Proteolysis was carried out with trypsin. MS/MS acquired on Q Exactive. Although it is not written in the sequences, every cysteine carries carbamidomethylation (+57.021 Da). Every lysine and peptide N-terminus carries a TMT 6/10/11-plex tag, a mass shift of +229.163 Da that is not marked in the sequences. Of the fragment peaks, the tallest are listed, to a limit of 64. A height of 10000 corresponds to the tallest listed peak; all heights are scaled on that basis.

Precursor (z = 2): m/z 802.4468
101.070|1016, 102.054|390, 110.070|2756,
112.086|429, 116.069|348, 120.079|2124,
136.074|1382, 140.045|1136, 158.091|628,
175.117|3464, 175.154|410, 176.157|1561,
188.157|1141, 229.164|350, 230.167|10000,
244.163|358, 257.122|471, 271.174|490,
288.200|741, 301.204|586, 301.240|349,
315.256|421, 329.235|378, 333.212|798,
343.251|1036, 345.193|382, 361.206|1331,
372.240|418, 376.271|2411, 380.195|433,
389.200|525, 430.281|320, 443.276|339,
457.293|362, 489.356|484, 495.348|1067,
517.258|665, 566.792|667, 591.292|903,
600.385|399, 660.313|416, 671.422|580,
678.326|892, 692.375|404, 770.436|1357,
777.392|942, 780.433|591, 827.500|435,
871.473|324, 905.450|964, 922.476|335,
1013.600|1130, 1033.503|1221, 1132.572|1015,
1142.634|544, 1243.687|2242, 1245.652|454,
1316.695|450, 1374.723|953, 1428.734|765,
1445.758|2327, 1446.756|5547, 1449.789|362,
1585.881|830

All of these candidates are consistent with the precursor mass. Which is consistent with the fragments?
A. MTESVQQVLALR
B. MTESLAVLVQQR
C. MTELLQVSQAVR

Result: A, MTESVQQVLALR.

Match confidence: 90%
Peak identities: {"y1": 175.117, "y2": 288.200, "y7": 827.500, "y9": 1013.600, "y10": 1142.634, "y11": 1243.687, "b1": 361.206, "b3": 591.292, "b4": 678.326, "b5": 777.392, "b6": 905.450, "b7": 1033.503, "b8": 1132.572, "b9": 1245.652, "b10": 1316.695, "y1-NH3": 158.091, "y2-NH3": 271.174, "b4-H2O": 660.313, "a1": 333.212, "Q immonium": 101.070, "E immonium": 102.054, "R-NH3 immonium": 112.086, "intact tag": 230.167}